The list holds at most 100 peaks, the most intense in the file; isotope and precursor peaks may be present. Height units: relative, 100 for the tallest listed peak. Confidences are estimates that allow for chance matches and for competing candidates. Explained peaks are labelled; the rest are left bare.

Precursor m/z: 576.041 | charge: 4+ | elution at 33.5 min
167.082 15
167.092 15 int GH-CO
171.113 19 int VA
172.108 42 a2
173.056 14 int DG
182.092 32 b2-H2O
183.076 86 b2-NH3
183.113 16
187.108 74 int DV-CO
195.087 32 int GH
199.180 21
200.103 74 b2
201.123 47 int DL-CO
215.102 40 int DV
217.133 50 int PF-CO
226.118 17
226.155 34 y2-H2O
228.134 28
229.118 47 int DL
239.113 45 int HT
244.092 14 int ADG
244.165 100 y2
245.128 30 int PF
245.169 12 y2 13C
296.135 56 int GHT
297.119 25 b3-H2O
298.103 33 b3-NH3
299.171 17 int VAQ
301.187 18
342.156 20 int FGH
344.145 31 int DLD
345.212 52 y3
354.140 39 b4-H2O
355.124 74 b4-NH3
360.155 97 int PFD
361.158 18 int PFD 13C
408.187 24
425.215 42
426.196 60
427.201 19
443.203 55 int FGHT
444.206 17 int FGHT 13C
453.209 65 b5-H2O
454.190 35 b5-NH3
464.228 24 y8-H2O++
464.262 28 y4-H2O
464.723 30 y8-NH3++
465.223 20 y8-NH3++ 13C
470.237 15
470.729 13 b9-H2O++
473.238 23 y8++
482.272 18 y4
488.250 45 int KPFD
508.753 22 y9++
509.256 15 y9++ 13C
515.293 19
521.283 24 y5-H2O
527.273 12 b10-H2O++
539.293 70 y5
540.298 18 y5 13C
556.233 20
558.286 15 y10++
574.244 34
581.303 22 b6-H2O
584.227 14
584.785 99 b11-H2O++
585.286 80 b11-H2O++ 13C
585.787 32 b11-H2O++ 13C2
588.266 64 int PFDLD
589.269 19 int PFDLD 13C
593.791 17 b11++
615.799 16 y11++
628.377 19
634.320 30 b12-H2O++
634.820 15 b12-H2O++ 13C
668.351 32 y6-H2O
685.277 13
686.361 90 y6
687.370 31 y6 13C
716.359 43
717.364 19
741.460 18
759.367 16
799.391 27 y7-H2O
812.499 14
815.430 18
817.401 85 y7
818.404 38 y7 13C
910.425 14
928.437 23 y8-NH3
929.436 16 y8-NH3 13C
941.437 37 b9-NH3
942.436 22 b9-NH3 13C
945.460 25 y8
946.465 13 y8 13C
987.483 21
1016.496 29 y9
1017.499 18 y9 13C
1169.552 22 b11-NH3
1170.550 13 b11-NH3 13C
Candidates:
- QADGVKPFDLDVAQMFGHTPK, secure
Modifications: none
Elemental formula: C103H157N27O31S
Cleavages seen: 11 of 20
Residues the ladder does not order: Q1-A2, D3-L10, P20-K21

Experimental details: Digested with trypsin. Fragmentation: HCD; instrument: Q Exactive.